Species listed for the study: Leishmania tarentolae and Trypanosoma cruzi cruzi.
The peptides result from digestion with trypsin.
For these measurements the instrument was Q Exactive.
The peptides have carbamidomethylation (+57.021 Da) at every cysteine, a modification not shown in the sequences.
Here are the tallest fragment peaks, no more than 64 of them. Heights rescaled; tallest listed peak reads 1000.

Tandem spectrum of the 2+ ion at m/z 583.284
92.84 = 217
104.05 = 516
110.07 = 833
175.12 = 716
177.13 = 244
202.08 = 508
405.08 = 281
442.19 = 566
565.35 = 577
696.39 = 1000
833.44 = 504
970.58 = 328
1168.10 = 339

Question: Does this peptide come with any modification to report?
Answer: No reportable modification.

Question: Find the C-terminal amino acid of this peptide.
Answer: Arginine, symbol R.

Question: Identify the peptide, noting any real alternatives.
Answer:
1. GGSMHMYKVR - 99%

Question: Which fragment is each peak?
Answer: 104.05 (imm. M), 110.07 (imm. H), 175.12 (y1+), 202.08 (b3+), 565.35 (y4+), 696.39 (y5+), 833.44 (y6+)

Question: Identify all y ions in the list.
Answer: y1, y4, y5 and y6.

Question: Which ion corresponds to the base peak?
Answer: At m/z 696.39: y5+, corresponding to the last 5 residues (MYKVR), charge 1+.

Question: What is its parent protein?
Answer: pyruvate dehydrogenase (acetyl-transferring) (LtaPh_1813400, A0A640KF87, Leishmania tarentolae), residues 136 to 145.

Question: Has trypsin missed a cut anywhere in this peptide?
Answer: Missed cleavages: 1; C-terminal to K8.